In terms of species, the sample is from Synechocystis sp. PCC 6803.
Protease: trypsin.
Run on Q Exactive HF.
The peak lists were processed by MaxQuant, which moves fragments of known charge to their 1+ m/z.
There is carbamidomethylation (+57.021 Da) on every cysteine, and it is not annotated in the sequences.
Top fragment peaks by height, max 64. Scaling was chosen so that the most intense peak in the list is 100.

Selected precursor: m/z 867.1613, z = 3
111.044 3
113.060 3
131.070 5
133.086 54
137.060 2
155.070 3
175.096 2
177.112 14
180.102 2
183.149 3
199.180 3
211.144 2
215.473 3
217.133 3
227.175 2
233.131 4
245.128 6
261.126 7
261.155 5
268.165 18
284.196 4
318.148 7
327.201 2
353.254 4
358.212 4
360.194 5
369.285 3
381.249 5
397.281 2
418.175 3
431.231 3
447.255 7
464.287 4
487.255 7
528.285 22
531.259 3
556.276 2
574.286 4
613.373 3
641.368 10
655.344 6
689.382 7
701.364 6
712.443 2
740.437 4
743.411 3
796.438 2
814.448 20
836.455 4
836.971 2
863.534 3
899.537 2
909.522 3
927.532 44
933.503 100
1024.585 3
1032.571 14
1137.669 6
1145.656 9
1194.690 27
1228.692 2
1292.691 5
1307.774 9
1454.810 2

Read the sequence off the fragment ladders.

For the precursor at m/z 867.1613 in charge state 3+, the neutral mass is 2598.462 Da.

From a start of water plus a proton (19.018), the y ions read from the C-terminal end:
y2 261.155: +242.137 = a gap (could be E + L/I, or K + N, in either order)
y4 447.255: +186.100 = a gap (could be S + V, in either order)
y6 689.382: +242.127 = a gap (could be E + L/I, or K + N, in either order)
y7 836.455: +147.073 = F
y8 933.503: +97.048 = P
y9 1032.571: +99.068 = V
y10 1145.656: +113.085 = L/I
y11 1292.691: +147.035 = M(+15.99)
Last y ion to whole peptide (MH+): 1306.78 = a gap, not read here

Stepping through the b ions from the N-terminus, beginning from a proton (1.007):
b2 227.175: +226.168 = a mass that would fit L/I + L/I
b3 284.196: +57.021 = G
b4 397.281: +113.085 = L/I
b? 743.411: +346.130 = a gap, not read here
b? 814.448: +71.037 = A
b? 927.532: +113.084 = L/I
b? 1024.585: +97.053 = P
b? 1137.669: +113.084 = L/I
b? 1194.690: +57.021 = G
b? 1307.774: +113.084 = L/I
b? 1454.810: +147.036 = M(+15.99)

These steps get as far as [226.168]GL[346.130]ALPLGLM[Oxidation]LVPF[242.127][186.100][242.137], leaving the gaps open. Mass does not tell L from I, so L stands for either.

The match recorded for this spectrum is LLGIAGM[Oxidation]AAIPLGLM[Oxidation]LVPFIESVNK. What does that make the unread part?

- LL: calculated 226.168, observed 226.168
- AGM[Oxidation]A: calculated 346.131, observed 346.130
- IE: calculated 242.127, observed 242.127
- SV: calculated 186.100, observed 186.100
- NK: calculated 242.138, observed 242.137
Whole peptide: calculated 2598.453 Da, measured 2598.462.

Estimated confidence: near certain
Peak labels: 261.16 (y2), 447.26 (y4), 689.38 (y6), 836.46 (y7), 933.50 (y8), 1032.57 (y9), 1145.66 (y10), 1292.69 (y11), 836.97 (y15++), 227.18 (b2), 284.20 (b3), 397.28 (b4), 743.41 (b8), 814.45 (b9), 927.53 (b10), 1024.59 (b11), 1137.67 (b12), 1194.69 (b13), 1307.77 (b14), 1454.81 (b15), 1228.69 (y11-CH4SO), 796.44 (b9-H2O), 863.53 (b10-CH4SO), 909.52 (b10-H2O), 199.18 (a2), 369.29 (a4), 899.54 (a10), 183.15 (int(IP-CO)), 211.14 (int(IP)), 217.13 (int(PF-CO)), 233.13 (int(LM[Oxidation]-CO)), 245.13 (int(PF)), 261.13 (int(LM[Oxidation])), 268.17 (int(PLG)), 318.15 (int(GLM[Oxidation])), 358.21 (int(PFI)), 360.19 (int(M[Oxidation]LV)), 381.25 (int(IPLG)), 431.23 (int(LGLM[Oxidation])), 487.26 (int(PFIE)), 528.29 (int(PLGLM[Oxidation])), 574.29 (int(PFIES)), 641.37 (int(PLGLM[Oxidation]L))